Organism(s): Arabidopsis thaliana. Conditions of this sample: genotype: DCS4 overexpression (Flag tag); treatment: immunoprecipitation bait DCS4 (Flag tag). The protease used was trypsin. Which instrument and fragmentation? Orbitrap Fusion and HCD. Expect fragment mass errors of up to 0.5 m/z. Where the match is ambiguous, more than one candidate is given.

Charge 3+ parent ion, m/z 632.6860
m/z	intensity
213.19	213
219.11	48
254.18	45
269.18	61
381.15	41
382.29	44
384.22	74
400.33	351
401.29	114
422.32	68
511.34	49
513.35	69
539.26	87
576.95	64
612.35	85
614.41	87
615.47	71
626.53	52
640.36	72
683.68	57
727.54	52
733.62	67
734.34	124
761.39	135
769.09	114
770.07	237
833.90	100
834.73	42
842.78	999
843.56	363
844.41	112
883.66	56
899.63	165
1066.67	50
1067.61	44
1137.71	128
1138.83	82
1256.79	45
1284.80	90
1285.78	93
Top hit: VIFATNIAETSLTIPGVK with a sodium ion in place of a proton (+21.982 Da); the site is not settled (90%)
Neutral mass: 1895.036 Da
Peak identities: {"y16²⁺": 842.78, "y4": 400.33, "b2": 213.19, "y11": 1137.71, "y4 isotope": 401.29, "y15²⁺": 769.09, "y16-NH3²⁺ or y16-H2O²⁺": 833.90, "y6": 614.41, "y11 isotope": 1138.83, "y5": 513.35, "y14²⁺": 733.62, "y7": 727.54, "y10": 1066.67, "y4-H2O": 382.29}